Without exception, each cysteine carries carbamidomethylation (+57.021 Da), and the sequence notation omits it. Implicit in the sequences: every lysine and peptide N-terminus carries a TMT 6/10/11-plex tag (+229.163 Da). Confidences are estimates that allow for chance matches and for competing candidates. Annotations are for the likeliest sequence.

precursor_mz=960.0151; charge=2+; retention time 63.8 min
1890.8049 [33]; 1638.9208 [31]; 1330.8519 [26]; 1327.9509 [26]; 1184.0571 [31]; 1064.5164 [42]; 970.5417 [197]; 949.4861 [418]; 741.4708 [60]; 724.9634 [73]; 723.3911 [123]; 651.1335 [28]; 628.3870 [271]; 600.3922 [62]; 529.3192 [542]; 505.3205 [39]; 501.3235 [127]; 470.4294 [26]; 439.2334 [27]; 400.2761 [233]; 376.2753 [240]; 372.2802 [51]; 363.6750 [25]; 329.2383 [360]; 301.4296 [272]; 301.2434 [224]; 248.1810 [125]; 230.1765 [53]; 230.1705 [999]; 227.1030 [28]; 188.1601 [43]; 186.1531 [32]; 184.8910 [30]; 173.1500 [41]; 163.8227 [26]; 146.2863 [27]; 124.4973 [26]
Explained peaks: 376.2753 [y1], 505.3205 [y2], 723.3911 [y4], 949.4861 [y6], 1064.5164 [y7], 329.2383 [b1], 400.2761 [b2], 529.3192 [b3], 628.3870 [b4], 741.4708 [b5], 970.5417 [b7], 301.2434 [a1], 372.2802 [a2], 501.3235 [a3], 600.3922 [a4], 227.1030 [int PE], 230.1705 [whole tag]
First choice: VAEVLNDPESMEK
Confidence: confident, 99%
Other contenders: none
Calculated monoisotopic mass: 1918.0123 Da; Intensity explained: 80%; Bonds covered: 10 of 12; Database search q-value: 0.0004; From protein: Kinesin light chain 1 (Klc1, O88447); Location: 505-517; Observed mass: 1918.016 Da; Order not shown by the fragments: P8-E9, S10-M11

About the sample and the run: The material is from Mus musculus. Recorded for this sample: run type: fraction series; material: hippocampus; time: 12 months of age; extract: RIPA-insoluble fraction (8 M urea, 2% SDS); tmt mix: wild type and N40K transgenic; fraction: 34. The sample was digested using trypsin. Instrument: Q Exactive HF, HCD.